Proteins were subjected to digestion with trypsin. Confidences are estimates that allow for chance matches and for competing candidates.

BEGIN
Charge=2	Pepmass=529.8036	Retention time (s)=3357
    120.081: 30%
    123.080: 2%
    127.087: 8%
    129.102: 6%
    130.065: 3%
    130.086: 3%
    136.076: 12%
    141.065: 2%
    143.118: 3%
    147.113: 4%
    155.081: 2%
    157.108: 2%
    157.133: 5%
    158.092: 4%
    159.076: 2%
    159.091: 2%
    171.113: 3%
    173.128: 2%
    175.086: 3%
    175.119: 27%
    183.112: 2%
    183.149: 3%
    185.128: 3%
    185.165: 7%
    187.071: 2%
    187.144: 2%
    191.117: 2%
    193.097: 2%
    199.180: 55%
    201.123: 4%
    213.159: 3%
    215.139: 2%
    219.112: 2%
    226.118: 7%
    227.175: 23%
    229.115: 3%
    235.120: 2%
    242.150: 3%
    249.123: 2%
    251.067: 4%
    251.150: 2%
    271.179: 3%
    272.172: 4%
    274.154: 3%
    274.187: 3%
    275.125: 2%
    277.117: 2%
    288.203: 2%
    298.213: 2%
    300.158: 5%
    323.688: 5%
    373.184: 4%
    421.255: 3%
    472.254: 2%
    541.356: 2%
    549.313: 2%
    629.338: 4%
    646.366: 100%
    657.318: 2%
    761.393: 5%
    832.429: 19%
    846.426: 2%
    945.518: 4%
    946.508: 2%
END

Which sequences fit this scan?
LLADPQFVR
Probability: 99%

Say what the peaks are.
646.366: y5, 199.180: a2, 120.081: Imm-F, 175.119: y1, 227.175: b2, 832.429: y7, 226.118: PQ internal, 323.688: y5++, 157.133: LA-CO internal, 761.393: y6, 300.158: LAD internal, 158.092: y1-NH3, 373.184: PQF internal, 945.518: y8, 629.338: y5-NH3, 185.128: LA internal, 421.255: y3, 274.187: y2, 159.076: AD-CO internal, 298.213: b3, 549.313: y4, 187.071: AD internal, 157.108: y1-H2O, 472.254: PQFV internal

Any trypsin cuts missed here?
No.

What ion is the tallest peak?
That's y5 at m/z 646.366, in other words the last 5 residues (PQFVR), charge 1+.